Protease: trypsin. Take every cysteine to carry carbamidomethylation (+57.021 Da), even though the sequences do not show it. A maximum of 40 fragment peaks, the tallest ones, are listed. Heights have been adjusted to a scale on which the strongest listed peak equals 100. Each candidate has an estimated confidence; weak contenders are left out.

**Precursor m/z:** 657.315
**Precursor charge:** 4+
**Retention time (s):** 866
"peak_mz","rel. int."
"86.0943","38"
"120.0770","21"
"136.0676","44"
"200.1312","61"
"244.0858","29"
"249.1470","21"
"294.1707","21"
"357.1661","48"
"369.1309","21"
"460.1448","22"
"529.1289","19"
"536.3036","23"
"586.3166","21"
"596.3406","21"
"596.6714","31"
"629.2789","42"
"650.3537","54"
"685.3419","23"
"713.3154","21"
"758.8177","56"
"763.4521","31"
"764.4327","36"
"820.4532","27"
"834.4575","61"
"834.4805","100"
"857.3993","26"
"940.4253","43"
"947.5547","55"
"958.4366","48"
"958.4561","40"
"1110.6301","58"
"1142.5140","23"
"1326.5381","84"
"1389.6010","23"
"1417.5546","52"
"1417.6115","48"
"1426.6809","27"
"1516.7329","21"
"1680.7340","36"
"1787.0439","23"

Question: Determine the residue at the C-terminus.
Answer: K (lysine).

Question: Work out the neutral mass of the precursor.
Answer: Subtract 1.00728 from the m/z and multiply the result by 4: 2625.231 Da.

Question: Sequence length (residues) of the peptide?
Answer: 22 residues.

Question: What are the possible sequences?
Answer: HYRIDDGTPSDCVYLAINELFK (confidence 0.99)

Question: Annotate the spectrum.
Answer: 536.3036 = y4 | 650.3537 = y5 +N | 834.4805 = y7 +AI | 947.5547 = y8 +L | 1110.6301 = y9 +Y | 685.3419 = b5 | 857.3993 = b7 +DG | 958.4366 = b8 +T | 1142.5140 = b10 +PS | 629.2789 = b11++ +D | 1417.5546 = b12 +C | 758.8177 = b13++ +V | 596.3406 = y10-H2O++ | 940.4253 = b8-H2O | 86.0943 = L/I immonium

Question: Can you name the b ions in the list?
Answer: b5, b7, b8, b10, b11, b12 and b13.